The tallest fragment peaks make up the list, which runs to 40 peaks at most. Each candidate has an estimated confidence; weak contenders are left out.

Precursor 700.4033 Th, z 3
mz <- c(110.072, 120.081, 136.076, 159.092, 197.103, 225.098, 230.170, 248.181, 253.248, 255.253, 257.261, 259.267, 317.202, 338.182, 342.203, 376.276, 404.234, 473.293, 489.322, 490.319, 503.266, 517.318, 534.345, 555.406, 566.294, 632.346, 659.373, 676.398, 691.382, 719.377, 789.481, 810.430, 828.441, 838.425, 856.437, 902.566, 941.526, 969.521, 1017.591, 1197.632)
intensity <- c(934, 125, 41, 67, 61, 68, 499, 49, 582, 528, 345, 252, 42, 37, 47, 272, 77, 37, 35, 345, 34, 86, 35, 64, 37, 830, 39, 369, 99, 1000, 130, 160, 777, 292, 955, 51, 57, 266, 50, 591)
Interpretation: (tmt)-SSLDSHLLDLLWNK(tmt) (prob. 0.99)
PTMs: a TMT 6/10/11-plex tag on the N-terminus and a TMT 6/10/11-plex tag on K14
Chemical formula: C90[13C]8H157N21[15N]2O27
Calculated monoisotopic mass: 2098.1828 Da
Precursor error: +2.5 ppm
Bonds covered: 13 of 13
Source protein: Proteasome regulatory particle subunit RPN11 (KIW84_050903, A0A9D4WMK4)
Residues: 235-248
Precursor neutral mass: 2098.188 Da
Residues whose order the peaks leave open: none
Assignments: 110.072 [Imm-H], 159.092 [Imm-W], 197.103 [internal SH-CO], 225.098 [internal SH], 230.170 [cleaved tag], 317.202 [b(1)+], 338.182 [internal SHL], 342.203 [internal LLD], 376.276 [y(1)+], 404.234 [b(2)+], 473.293 [y(2)-NH3+], 489.322 [a(3)+], 490.319 [y(2)+], 517.318 [b(3)+], 632.346 [b(4)+], 659.373 [y(3)-NH3+], 676.398 [y(3)+], 691.382 [a(5)+], 719.377 [b(5)+], 789.481 [y(4)+], 828.441 [a(6)+], 838.425 [b(6)-H2O+], 856.437 [b(6)+], 902.566 [y(5)+], 941.526 [a(7)+], 969.521 [b(7)+], 1017.591 [y(6)+], 1197.632 [b(9)+]

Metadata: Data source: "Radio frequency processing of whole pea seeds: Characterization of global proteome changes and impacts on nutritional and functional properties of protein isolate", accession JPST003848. Sample source (organism): Lathyrus oleraceus subsp. oleraceus. Experimental condition: material: seed protein isolate. The protein sample was treated with trypsin for digestion. Which instrument? Q Exactive.